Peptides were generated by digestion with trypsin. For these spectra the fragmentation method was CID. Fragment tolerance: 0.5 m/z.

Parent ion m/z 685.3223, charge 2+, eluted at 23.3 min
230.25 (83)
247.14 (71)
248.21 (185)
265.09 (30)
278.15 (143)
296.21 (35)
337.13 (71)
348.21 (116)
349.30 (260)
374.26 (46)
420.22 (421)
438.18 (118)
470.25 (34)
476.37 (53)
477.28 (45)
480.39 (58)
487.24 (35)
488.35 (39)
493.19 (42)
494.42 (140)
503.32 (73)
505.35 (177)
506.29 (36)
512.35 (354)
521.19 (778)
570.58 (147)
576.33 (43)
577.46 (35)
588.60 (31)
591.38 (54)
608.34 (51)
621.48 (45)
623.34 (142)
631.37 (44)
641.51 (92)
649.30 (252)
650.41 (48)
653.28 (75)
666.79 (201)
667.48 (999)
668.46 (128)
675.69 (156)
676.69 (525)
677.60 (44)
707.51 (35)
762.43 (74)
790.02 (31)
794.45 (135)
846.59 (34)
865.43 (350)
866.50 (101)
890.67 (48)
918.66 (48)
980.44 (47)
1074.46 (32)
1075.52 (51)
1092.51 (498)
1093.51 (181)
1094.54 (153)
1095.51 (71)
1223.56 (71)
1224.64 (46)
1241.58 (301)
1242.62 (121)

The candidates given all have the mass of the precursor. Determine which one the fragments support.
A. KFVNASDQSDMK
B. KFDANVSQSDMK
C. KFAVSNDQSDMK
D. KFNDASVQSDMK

D, that is, KFNDASVQSDMK. Matching the b and y ions to the spectrum gives 10 for A, 14 for B, 11 for C and 16 for D.

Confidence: 0.99
Fragment matches: 278.15 (y2); 480.39 (y4); 608.34 (y5); 707.51 (y6); 794.45 (y7); 865.43 (y8); 980.44 (y9); 1094.54 (y10); 1241.58 (y11); 621.48 (y11^2+); 505.35 (b4); 576.33 (b5); 762.43 (b7); 1092.51 (b10); 487.24 (b4-H2O); 488.35 (b4-NH3); 1074.46 (b10-H2O); 1075.52 (b10-NH3); 248.21 (a2); 676.69 (precursor-H2O^2+); 506.29 (b4 iso1); 866.50 (y8 iso1); 1093.51 (b10 iso1); 1095.51 (y10 iso1); 1242.62 (y11 iso1)